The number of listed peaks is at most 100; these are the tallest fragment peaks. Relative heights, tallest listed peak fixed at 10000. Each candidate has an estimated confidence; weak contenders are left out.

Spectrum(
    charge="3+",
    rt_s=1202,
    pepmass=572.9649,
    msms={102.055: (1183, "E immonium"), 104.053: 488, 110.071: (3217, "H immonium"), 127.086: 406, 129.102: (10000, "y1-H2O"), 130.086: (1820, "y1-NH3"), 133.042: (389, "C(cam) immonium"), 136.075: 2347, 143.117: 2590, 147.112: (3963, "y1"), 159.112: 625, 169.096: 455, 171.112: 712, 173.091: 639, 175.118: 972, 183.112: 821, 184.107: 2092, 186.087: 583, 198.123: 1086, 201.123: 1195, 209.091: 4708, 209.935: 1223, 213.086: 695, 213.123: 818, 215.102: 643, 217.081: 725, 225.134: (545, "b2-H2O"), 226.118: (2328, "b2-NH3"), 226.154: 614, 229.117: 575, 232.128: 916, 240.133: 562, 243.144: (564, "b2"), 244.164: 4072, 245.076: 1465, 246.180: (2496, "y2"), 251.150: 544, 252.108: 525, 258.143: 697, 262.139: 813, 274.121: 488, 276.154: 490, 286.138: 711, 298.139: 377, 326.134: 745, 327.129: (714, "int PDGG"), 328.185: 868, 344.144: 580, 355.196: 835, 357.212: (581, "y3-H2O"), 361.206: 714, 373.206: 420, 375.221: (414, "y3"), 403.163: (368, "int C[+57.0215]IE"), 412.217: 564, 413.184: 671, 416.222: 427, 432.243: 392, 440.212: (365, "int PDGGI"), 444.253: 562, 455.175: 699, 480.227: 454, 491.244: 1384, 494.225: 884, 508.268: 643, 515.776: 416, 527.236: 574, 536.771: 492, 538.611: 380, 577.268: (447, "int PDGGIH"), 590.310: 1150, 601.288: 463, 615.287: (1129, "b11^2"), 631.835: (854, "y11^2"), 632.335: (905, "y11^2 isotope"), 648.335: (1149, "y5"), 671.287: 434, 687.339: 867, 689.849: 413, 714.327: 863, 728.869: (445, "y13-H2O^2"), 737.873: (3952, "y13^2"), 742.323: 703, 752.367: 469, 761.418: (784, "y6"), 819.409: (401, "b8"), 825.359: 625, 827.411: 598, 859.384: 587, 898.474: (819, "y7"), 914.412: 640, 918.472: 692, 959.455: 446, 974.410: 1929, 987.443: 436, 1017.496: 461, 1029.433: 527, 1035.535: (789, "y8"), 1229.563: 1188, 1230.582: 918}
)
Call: NKPDGGIHHIC[+57.0215]IEVK
Certainty: confident, 99%
Also possible: nothing close
Modified residues: carbamidomethylation on C11
Elemental formula: C74H121N23O22S
Theoretical neutral mass: 1715.8777 Da
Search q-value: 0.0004
Residues the ladder does not order: N1-K2, P3-D4, G5-I7

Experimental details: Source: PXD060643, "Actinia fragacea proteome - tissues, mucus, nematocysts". Sample species: Actinia fragacea. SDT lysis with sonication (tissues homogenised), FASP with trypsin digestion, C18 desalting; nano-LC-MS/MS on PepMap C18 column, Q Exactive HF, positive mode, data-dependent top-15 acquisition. Sample details: extract: SDT buffer protein extract, trypsin digest. Digestion enzyme: trypsin. Mass spectrometer Q Exactive HF, fragmentation HCD.